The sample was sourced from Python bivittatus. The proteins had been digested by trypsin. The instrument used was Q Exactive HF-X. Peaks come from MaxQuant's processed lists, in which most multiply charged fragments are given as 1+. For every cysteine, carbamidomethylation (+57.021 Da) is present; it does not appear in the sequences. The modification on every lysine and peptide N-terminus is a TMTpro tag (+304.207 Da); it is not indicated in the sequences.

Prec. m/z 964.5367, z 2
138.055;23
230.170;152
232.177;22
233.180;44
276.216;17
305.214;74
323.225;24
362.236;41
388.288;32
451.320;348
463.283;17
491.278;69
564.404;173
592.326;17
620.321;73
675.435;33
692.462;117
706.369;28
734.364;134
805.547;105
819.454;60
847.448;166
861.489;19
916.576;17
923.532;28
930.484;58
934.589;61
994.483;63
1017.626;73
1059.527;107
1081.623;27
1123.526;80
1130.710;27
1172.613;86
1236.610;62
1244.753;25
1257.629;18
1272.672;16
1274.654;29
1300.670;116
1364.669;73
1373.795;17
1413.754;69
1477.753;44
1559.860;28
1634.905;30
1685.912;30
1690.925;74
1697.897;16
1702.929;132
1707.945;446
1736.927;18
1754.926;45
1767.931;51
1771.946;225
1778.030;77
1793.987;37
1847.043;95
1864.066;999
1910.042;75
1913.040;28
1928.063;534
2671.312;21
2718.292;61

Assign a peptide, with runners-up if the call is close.
GEENLM[Oxidation]ELQIK - confident

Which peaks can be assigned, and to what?
precursor: 1928.063
y1: 451.320
y2: 564.404
b5: 847.448
b4: 734.364
y3: 692.462
b9-CH4SO: 1300.670
b7-CH4SO: 1059.527
y4: 805.547
b8-CH4SO: 1172.613
b7: 1123.526
intact tag: 305.214
b9: 1364.669
b3: 620.321
y6-CH4SO: 1017.626
b10-CH4SO: 1413.754
b2: 491.278
b6: 994.483
b8: 1236.610
y5: 934.589
a5: 819.454
b6-CH4SO: 930.484
b10: 1477.753
b1: 362.236
y3-NH3: 675.435
a4: 706.369
y6: 1081.623
y7-CH4SO: 1130.710
y8-CH4SO: 1244.753
y5-H2O: 916.576
a3: 592.326
a2: 463.283
y9-CH4SO: 1373.795